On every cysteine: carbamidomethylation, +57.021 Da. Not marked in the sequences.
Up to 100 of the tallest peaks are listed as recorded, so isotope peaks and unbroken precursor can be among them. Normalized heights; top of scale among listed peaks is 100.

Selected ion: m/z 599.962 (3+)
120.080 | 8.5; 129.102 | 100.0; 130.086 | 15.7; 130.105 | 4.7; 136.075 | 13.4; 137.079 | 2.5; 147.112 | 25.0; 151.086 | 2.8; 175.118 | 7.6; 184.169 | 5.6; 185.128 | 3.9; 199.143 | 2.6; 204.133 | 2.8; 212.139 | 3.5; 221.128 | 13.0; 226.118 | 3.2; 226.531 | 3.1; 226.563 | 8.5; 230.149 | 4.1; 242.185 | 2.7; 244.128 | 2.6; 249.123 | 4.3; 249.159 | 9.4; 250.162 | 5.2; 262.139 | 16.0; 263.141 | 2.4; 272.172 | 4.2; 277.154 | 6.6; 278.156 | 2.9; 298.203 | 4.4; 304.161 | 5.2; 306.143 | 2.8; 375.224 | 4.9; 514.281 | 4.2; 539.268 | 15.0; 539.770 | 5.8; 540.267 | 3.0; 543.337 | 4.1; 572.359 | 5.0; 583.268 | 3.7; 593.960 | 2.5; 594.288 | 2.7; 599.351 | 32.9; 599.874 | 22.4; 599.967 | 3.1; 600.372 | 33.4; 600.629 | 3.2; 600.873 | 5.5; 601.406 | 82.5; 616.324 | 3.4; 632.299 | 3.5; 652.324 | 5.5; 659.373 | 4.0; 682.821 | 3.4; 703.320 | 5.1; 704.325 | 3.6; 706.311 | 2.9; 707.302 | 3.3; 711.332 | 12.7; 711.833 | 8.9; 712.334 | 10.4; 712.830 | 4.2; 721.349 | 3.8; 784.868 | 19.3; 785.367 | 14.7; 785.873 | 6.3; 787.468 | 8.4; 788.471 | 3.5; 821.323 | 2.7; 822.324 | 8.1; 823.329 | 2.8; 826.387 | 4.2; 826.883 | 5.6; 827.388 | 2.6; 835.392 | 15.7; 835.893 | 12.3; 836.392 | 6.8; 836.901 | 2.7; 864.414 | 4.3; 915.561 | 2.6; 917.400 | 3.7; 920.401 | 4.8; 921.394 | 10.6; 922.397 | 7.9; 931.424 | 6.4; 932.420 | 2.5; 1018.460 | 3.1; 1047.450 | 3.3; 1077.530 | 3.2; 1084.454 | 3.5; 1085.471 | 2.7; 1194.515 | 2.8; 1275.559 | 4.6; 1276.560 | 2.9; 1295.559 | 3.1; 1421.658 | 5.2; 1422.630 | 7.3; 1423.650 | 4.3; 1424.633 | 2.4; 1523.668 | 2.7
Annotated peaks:
* 147.112 = y1 +K
* 262.139 = y2 +D
* 375.224 = y3 +L
* 652.324 = y5 +YN
* 864.414 = y7 +PD
* 1077.530 = y9 +GR
* 539.268 = y9^2
* 632.299 = y11^2 +AD
* 682.821 = y12^2 +T
* 1421.658 = y13 +G
* 711.332 = y13^2
* 784.868 = y14^2 +F
* 835.392 = y15^2 +T
* 230.149 = b2 +KT
* 721.349 = b7
* 826.387 = b15^2
* 129.102 = y1-H2O
* 130.086 = y1-NH3
* 244.128 = y2-H2O
* 826.883 = y15-NH3^2
* 212.139 = b2-H2O
* 703.320 = b13-H2O^2
* 593.960 = precursor-H2O^3
* 306.143 = internal-TFG
* 120.080 = imm. F
* 136.075 = imm. Y
* 130.105 = y1-H2O iso1
* 137.079 = imm. Y iso1
* 263.141 = y2 iso1
* 539.770 = y9^2 iso1
* 540.267 = y9^2 iso2
* 711.833 = y13^2 iso1
* 712.334 = y13^2 iso2
* 712.830 = y13^2 iso3
* 785.367 = y14^2 iso1
* 785.873 = y14^2 iso2
* 827.388 = y15-NH3^2 iso1
* 835.893 = y15^2 iso1
* 836.392 = y15^2 iso2
* 836.901 = y15^2 iso3
Rank 1: KTFGTADGRPDYNLDK, 0.99
Mods: none; Molecular formula: C78H120N22O27; Calculated mass: 1796.8693 Da; Share of listed intensity explained: 48%; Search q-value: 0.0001; Neutral mass: 1796.864 Da

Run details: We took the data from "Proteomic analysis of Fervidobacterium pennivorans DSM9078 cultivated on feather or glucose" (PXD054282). The sample originates from Fervidobacterium pennivorans DSM 9078. Sample details: strain: DSM 9078; genome: CP003260. The proteins were cleaved with trypsin. For these measurements the instrument was Orbitrap Exploris 480.